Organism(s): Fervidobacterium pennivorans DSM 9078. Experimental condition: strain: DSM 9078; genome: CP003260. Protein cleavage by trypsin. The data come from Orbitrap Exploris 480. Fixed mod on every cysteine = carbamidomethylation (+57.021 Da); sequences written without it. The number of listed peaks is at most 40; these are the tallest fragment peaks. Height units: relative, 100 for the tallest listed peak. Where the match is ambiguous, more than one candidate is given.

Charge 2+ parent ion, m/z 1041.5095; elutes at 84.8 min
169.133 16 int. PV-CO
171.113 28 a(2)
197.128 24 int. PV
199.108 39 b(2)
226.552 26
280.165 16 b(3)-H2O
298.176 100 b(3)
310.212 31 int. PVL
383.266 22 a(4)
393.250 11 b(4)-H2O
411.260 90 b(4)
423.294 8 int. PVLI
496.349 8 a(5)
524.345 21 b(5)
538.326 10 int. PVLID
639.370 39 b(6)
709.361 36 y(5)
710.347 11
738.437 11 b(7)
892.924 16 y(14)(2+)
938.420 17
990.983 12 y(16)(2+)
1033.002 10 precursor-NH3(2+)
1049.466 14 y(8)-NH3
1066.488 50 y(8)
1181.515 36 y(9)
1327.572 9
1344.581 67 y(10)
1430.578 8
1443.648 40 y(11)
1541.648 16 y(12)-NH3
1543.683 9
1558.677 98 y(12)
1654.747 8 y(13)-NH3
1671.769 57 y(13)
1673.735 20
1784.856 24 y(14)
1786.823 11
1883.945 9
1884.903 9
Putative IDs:
1. TPVLIDVYDQNDNRYEK (0.99)
Modifications: none
Elemental formula: C91H140N24O32
Bonds covered: 10 of 16
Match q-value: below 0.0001
Protein match: Uncharacterized protein (Ferpe_1343, H9UD27)
Protein positions: 484-500
Precursor neutral mass: 2081.004 Da